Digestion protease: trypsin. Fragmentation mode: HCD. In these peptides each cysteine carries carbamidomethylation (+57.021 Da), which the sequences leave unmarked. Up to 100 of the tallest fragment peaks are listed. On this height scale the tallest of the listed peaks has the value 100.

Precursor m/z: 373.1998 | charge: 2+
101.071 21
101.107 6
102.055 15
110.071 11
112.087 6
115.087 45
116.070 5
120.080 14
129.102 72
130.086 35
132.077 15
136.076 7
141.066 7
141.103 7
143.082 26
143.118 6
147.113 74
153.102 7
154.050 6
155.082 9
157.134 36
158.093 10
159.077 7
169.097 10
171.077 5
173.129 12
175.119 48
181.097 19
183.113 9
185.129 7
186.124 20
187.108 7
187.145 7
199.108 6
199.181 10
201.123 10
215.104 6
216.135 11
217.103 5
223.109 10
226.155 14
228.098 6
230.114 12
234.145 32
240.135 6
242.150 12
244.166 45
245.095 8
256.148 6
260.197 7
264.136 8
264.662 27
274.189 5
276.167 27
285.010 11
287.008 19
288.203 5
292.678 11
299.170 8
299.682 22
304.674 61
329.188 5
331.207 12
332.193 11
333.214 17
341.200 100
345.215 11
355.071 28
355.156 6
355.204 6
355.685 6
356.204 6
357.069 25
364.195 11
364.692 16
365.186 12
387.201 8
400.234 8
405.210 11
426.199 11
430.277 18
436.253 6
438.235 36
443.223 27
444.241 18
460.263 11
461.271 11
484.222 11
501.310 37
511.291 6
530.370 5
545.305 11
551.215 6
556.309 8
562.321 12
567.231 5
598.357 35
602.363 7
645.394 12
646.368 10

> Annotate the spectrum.
147.113 [y1], 244.166 [y2], 345.215 [y3], 598.357 [y6], 299.682 [y6 2+], 245.095 [b2], 129.102 [y1-H2O], 130.086 [y1-NH3], 226.155 [y2-H2O], 242.150 [y5-H2O 2+], 181.097 [b2-CH4SO], 438.235 [b5-CH4SO], 484.222 [b5-H2O], 217.103 [a2], 341.200 [parent-CH4SO 2+], 364.195 [parent-H2O 2+], 101.107 [immonium K]

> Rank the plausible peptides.
- M[Oxidation]PGVTPK, 0.98

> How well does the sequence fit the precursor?
The expected m/z is 373.1993, making the error +1.4 ppm.